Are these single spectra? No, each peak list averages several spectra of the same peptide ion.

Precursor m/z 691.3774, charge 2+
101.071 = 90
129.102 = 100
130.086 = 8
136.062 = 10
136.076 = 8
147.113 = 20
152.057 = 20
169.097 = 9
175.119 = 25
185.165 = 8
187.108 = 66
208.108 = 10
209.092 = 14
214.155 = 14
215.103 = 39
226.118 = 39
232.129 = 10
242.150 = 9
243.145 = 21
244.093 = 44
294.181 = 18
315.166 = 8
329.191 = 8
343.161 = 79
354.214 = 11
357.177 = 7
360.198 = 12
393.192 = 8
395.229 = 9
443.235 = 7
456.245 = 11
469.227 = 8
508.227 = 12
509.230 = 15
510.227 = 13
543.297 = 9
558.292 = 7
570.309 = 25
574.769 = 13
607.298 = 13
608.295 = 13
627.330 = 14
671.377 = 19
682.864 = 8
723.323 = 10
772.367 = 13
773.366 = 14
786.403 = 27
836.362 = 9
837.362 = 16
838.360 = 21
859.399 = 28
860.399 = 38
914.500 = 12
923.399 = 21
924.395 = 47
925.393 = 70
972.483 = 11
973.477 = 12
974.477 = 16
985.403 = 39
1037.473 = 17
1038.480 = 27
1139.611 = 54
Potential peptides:
  KNPQKN(deam)LYTFK (confidence 0.99)
Mods: deamidation on N6; Molecular formula: C64H100N16O18; Bonds covered: 9 of 10
Labelled peaks:
* 129.102 = y1-H2O
* 101.071 = imm(Q)
* 1139.611 = y9
* 226.118 = b2-NH3
* 786.403 = y6
* 570.309 = y9^2
* 243.145 = b2
* 147.113 = y1
* 671.377 = y5
* 294.181 = y2
* 627.330 = y10^2
* 914.500 = y7
* 354.214 = int(PQK)
* 395.229 = y3
* 682.864 = p-NH3^2
* 136.076 = imm(Y)
* 130.086 = y1-NH3
* 558.292 = y4

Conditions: The sample was prepared from Escherichia coli. Fragmentation mode: HCD.